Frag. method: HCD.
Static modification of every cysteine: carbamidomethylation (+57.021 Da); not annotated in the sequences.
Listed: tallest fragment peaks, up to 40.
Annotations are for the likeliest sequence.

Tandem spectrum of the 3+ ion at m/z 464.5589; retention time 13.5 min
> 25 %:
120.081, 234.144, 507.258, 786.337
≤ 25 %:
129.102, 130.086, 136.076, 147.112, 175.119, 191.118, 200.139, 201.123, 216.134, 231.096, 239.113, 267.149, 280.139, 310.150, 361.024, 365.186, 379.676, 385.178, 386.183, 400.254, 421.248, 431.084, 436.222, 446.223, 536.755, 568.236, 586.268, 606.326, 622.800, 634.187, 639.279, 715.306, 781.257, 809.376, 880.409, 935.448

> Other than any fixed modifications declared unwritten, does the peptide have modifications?
None.

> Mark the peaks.
  147.112 y1 +K
  234.144 y2 +S
  365.186 y3 +M
  436.222 y4 +A
  507.258 y5 +A
  606.326 y6 +V
  935.448 y9 +EEA
  536.755 y10^2 +H
  622.800 y12^2 +AT
  586.268 b5
  715.306 b6 +E
  786.337 b7 +A
  129.102 y1-H2O
  130.086 y1-NH3
  216.134 y2-H2O
  191.118 a2
  239.113 internal TH
  310.150 internal ATH
  120.081 immonium F

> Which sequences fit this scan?
1) FATHEEAVAAMSK (near certain, 99%)

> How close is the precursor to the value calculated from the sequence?
Error -0.2 ppm vs. calculated m/z 464.5590.

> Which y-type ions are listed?
y1, y2, y3, y4, y5, y6, y9, y10 and y12.

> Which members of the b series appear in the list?
b5, b6 and b7.

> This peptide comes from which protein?
Heterogeneous nuclear ribonucleoprotein F (HNRNPF, P52597), residues 335 to 347.